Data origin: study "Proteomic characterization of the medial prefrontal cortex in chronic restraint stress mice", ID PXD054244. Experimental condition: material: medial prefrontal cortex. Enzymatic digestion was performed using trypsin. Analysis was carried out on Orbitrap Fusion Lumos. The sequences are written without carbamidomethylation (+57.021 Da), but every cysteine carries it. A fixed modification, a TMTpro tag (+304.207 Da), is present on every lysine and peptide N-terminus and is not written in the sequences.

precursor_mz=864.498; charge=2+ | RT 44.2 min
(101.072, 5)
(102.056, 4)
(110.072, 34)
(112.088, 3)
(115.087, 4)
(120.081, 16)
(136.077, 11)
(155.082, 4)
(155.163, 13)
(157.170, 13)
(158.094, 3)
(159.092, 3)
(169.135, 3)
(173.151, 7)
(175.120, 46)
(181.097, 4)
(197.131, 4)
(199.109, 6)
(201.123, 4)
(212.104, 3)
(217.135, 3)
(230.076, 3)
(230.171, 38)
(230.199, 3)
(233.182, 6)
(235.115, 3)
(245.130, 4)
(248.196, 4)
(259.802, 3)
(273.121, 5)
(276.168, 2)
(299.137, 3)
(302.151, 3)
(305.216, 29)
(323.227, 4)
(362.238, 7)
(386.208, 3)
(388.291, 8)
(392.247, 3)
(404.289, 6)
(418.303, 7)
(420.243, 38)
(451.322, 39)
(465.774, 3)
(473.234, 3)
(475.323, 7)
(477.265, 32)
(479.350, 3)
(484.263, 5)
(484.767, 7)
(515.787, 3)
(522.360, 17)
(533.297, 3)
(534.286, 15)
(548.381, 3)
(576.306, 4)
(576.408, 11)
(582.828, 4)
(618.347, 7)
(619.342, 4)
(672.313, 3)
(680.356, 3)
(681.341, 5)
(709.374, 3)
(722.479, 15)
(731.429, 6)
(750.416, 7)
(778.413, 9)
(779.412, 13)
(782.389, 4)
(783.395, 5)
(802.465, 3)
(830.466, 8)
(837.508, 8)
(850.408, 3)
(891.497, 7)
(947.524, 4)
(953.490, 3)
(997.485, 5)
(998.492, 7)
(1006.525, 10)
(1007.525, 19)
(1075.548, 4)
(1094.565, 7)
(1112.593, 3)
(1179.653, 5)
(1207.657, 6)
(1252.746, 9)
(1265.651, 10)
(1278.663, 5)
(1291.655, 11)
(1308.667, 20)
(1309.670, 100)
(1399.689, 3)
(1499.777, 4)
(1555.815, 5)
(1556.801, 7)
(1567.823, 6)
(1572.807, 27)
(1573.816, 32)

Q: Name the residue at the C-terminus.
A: Lysine, K.

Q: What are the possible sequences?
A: GDGPFIDSLAK
Estimated probability: 0.99
Runners-up: none in contention

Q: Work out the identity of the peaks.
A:
  120.081 imm F
  305.216 intact tag
  362.238 b1
  451.322 y1
  477.265 b2
  522.360 y2
  534.286 b3
  722.479 y4
  750.416 a5
  778.413 b5
  837.508 y5
  891.497 b6
  1006.525 b7
  1075.548 b8-H2O

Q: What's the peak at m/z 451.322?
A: The peak at m/z 451.322 is assigned to y1, which represents the last residue (K), charge 1+.

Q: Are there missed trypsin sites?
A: Zero.

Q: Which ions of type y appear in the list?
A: y1, y2, y4 and y5.

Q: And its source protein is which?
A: Arpin (Arpin, Q9D0A3), residues 164 to 174.